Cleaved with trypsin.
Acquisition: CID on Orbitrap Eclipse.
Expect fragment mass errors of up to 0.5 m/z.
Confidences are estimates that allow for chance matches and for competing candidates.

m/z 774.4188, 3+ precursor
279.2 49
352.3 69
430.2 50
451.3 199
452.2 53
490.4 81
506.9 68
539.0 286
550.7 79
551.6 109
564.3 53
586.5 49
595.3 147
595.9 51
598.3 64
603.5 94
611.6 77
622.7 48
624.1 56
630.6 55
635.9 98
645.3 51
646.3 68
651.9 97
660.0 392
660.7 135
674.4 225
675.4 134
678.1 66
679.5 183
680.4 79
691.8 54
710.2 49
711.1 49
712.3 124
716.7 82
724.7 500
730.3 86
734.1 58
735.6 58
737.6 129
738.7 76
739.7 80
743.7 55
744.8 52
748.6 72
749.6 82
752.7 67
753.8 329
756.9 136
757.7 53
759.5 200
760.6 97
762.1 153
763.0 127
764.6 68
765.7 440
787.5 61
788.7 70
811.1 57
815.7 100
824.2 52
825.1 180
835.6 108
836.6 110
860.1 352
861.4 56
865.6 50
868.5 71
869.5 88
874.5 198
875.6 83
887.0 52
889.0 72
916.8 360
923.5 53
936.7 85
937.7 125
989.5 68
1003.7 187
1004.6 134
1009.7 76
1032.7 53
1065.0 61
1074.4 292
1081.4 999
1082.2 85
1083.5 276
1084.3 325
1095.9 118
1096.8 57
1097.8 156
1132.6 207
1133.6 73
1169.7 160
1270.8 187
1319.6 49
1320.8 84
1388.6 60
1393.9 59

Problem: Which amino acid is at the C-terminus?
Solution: That is arginine (R).

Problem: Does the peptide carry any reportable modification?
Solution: Modified: yes (a TMTpro tag on the N-terminus).

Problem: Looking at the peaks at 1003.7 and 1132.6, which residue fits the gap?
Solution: The spacing of 128.9 matches glutamate (E), whose residue mass is 129.0.

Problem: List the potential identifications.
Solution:
1. (tmtpro)-RLEAGGTSLEESLALWER (secure)

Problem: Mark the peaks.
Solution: y3 (490.4); y4 (603.5); y5 (674.4); y6 (787.5); y8 (1003.7); y9 (1132.6); b3 2+ (352.3); b7 (989.5); b8 2+ (539.0); b9 2+ (595.3); b10 2+ (660.0); b11 2+ (724.7); b14 2+ (860.1); b15 2+ (916.8); b16 2+ (1009.7); b17 2+ (1074.4); y14-H2O 2+ (765.7); b13-H2O 2+ (815.7); y7 or y16 2+ (874.5); y8 13C (1004.6); y9 13C (1133.6)

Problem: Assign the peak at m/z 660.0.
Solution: The m/z 660.0 peak is b10 2+, meaning the first 10 residues (RLEAGGTSLE), charge 2+.